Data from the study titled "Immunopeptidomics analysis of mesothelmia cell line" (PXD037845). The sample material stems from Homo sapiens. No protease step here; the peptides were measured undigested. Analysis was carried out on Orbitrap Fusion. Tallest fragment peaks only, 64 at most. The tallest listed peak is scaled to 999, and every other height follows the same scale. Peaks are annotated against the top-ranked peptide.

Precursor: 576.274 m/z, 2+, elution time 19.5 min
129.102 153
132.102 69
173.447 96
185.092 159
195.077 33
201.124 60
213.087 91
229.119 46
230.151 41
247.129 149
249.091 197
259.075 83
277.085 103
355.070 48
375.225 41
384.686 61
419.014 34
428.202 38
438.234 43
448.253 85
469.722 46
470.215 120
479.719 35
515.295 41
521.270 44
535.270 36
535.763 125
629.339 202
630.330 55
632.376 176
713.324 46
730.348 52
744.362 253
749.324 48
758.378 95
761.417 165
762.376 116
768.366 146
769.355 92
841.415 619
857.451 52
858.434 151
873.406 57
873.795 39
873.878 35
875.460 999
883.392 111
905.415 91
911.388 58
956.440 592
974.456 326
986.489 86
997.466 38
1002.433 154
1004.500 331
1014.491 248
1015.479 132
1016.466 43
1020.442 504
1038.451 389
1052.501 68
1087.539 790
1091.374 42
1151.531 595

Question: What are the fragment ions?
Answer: [(132.102, "y1"), (213.087, "b2-CH4SO"), (229.119, "y2-H2O"), (247.129, "y2"), (249.091, "a2"), (259.075, "b2-H2O"), (277.085, "b2"), (375.225, "y3"), (438.234, "y7²⁺"), (515.295, "internal ERTK"), (632.376, "y5"), (713.324, "b6-CH4SO"), (761.417, "y6"), (841.415, "b7-CH4SO"), (857.451, "y7-H2O"), (858.434, "y7-NH3"), (875.460, "y7"), (905.415, "b7"), (956.440, "b8-CH4SO"), (986.489, "y8-H2O"), (1002.433, "b8-H2O"), (1004.500, "y8"), (1020.442, "b8"), (1151.531, "precursor")]

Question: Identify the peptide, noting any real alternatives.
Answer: M(ox)ENERTKDL, very strong, 99%

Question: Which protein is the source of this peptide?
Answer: Vigilin (HDLBP, Q00341), residues 504 to 512.

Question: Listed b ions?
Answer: b2, b7 and b8.

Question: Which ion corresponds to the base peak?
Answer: m/z 875.460: y7, the last 7 residues (NERTKDL), charge 1+.

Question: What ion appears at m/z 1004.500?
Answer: The peak at m/z 1004.500 is the ion y8, which here means the last 8 residues (ENERTKDL), charge 1+.